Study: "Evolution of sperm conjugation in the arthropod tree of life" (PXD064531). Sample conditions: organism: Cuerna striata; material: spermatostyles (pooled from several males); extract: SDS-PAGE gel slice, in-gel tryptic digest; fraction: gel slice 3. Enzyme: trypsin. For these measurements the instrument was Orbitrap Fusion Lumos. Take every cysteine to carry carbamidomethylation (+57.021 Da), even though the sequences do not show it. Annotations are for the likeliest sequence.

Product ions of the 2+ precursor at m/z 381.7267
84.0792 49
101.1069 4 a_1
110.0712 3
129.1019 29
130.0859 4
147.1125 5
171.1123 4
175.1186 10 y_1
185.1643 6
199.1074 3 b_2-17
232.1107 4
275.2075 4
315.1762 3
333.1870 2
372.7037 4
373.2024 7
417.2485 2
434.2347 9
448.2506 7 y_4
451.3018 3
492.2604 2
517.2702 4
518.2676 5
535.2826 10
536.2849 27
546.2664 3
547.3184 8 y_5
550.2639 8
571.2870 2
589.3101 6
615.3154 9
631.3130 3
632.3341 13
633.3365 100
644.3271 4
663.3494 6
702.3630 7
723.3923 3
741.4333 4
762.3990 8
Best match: KSVTATR
How sure: 0.90
Also possible: nothing close
Molecular formula: C31H59N11O11 | Mass error: -0.9 ppm | Share of listed intensity explained: 8% | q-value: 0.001 | Residues the ladder does not order: K1-S2, T4-T6